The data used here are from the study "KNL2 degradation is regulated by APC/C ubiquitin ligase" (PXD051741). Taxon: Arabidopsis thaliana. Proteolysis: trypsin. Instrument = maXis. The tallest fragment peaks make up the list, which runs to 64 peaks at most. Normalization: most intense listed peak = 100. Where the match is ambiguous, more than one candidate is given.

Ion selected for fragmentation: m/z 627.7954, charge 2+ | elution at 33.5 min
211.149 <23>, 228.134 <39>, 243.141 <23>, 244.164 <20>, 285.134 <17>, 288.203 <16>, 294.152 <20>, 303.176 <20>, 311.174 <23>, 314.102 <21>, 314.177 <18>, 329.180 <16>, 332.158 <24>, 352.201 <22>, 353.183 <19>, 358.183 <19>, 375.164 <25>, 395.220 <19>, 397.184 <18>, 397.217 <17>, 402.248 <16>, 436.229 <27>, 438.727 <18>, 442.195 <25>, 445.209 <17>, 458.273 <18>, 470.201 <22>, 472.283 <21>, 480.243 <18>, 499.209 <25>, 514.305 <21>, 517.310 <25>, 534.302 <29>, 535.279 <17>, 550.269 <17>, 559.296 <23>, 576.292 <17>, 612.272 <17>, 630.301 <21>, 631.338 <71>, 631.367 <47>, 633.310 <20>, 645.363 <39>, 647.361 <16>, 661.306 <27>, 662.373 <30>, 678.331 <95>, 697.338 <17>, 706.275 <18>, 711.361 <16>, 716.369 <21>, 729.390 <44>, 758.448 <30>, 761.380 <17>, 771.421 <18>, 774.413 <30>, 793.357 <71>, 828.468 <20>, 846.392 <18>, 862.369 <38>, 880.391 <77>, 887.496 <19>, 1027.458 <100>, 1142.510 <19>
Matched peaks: b2 = 228.134; y6++ = 397.184; y3 = 436.229; b4-NH3 = 445.209; y4 = 550.269; y5-NH3 = 661.306; y5 = 678.331; y6 = 793.357; y7 = 880.391; y8 = 1027.458
First choice: INFSDQNNFR, probability 99%
Formula: C54H79N17O18
Precursor error: -2.1 ppm
Observed mass: 1253.576 Da
Residues the ladder does not order: I1-N2, N8-R10